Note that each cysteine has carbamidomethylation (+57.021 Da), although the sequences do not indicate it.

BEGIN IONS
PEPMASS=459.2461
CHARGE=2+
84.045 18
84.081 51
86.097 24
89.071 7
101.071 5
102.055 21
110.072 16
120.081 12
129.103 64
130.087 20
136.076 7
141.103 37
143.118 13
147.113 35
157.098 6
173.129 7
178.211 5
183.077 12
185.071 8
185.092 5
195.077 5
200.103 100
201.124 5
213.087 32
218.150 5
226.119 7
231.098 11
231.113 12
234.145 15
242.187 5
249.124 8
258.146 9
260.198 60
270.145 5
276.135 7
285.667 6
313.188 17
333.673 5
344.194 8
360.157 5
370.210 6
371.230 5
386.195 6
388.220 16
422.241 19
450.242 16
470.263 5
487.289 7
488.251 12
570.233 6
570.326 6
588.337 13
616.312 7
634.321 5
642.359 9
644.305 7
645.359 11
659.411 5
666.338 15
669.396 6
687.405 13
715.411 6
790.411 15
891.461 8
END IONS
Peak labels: no ion series assigned
Likeliest peptide: no reliable match
Observed mass: 916.478 Da

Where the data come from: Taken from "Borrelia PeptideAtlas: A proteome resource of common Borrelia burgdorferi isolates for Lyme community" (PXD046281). The sample derives from Borreliella burgdorferi.